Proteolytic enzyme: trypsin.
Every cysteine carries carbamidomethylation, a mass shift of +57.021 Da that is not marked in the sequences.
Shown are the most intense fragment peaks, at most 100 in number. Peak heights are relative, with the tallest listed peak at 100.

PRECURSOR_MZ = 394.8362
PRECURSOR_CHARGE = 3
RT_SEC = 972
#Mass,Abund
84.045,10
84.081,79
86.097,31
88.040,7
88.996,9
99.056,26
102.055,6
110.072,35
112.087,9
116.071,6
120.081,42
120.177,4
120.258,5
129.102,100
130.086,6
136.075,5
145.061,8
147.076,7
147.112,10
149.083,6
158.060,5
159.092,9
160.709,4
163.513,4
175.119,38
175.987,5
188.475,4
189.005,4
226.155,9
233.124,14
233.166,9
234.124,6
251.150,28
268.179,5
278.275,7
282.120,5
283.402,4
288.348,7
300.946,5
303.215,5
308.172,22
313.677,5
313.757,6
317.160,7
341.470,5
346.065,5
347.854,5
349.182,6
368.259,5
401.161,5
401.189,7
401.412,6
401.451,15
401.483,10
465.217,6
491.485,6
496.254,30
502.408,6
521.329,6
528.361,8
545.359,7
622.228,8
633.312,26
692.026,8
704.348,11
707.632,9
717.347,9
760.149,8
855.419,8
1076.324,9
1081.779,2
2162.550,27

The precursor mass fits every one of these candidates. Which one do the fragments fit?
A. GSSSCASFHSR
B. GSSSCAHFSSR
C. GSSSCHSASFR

GSSSCAHFSSR, candidate B.

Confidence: near certain, 99%
Peak annotations: 175.119: y1+ | 349.182: y3+ | 496.254: y4+ | 633.312: y5+ | 317.160: y5++ | 704.348: y6+ | 145.061: b2+ | 110.072: H immonium | 112.087: R-NH3 immonium | 120.081: F immonium